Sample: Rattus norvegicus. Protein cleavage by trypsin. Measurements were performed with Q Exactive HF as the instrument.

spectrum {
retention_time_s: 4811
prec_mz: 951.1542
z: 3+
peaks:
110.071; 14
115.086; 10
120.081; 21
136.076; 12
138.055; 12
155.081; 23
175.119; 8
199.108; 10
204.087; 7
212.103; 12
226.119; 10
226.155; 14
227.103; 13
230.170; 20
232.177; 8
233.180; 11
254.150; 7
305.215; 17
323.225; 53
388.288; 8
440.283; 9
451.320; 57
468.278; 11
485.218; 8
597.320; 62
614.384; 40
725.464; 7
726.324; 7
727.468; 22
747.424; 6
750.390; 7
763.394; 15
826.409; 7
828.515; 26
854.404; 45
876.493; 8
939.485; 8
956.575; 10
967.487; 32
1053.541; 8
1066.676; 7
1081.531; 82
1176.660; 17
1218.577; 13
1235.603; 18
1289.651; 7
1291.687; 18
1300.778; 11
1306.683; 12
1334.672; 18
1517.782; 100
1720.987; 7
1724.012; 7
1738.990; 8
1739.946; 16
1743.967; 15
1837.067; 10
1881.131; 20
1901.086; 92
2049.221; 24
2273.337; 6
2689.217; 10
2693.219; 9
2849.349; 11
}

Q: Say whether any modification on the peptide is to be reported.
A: Yes, it has a TMTpro tag on the N-terminus, carbamidomethylation on C4, deamidation on N12 and a TMTpro tag on K19.

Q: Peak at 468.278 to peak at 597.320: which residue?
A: The interval measures 129.042 and matches glutamate (E), residue mass 129.043.

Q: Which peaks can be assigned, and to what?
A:
y1	451.320
y2	614.384
y3	727.468
y4	828.515
y5	956.575
y7	1176.660
y8	1291.687
y10	1517.782
b1	468.278
b2	597.320
b4	854.404
b5	967.487
b6	1081.531
b8	1235.603
b9	1334.672
y10-H2O(2+)	750.390
b8-NH3	1218.577
a1	440.283
a4	826.409
a6	1053.541
a9	1306.683
int(PG)	155.081
int(EP-CO)	199.108
int(NP)	212.103
int(EP)	227.103
int(PGV)	254.150
int(PC[Carbamidomethyl]LN)	485.218
Imm-Y	136.076
tag ion	305.215

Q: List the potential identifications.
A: [TMTpro]-YEPC[Carbamidomethyl]LNPGVPEN[Deamidated]GYQTLYK[TMTpro]
P(correct): 99%

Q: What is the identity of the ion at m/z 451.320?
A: The signal at m/z 451.320 is annotated y1: the last residue (K), charge 1+.

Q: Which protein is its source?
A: Seizure 6-like protein 2 (Sez6l2, A6I9J3), residues 768 to 786.